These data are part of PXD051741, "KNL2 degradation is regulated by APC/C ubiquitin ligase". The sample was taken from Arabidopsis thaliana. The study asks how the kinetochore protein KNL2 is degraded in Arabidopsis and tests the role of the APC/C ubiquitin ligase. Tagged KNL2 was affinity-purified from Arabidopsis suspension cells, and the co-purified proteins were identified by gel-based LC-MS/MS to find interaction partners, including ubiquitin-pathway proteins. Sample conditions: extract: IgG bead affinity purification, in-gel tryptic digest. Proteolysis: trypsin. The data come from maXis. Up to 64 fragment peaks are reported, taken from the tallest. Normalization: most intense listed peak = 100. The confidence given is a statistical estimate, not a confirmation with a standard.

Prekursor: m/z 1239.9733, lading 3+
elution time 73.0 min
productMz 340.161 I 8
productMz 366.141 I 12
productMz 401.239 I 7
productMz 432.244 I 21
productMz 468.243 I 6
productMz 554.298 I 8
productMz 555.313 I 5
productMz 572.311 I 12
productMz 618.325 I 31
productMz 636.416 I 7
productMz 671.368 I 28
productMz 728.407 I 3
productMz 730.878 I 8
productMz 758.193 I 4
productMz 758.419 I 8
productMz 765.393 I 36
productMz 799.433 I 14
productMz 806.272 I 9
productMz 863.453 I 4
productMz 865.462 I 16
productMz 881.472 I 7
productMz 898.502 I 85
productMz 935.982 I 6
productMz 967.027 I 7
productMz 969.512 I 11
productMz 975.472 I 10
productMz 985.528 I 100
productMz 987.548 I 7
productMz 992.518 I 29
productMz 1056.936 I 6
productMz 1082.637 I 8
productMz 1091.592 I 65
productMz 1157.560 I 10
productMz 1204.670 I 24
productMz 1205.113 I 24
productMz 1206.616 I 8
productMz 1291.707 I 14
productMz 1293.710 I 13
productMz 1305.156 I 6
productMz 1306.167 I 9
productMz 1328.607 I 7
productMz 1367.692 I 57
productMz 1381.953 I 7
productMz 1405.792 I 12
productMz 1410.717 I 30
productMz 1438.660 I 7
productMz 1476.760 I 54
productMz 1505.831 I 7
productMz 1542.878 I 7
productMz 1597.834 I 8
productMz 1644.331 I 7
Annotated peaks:
y(4) 432.244
y(5) 618.325
y(6) 765.393
y(8) 992.518
y(9) 1091.592
y(10) 1204.670
y(11) 1291.707
y(13) 1505.831
y(27)(2+) 1410.717
b(6) 572.311
b(7) 671.368
b(9) 799.433
b(10) 898.502
b(11) 985.528
b(4)-H2O 340.161
b(6)-H2O 554.298
b(10)-NH3 881.472
internal SVTI 401.239
Match: NGSVTIVGAVSPPGGDFSDPVTSATLSIVQVFWGLDK
Chance of being right: 0.90
Could also be: none found
Modified residues: none
Formula: C168H261N41O54
Error: +1.2 ppm
Share of listed intensity explained: 58%
Backbone bonds with an ion: 13 of 36
Order taken from the database: N1-I6, G8-A9, P12-A24, T25-L26, Q30-V31, G34-K37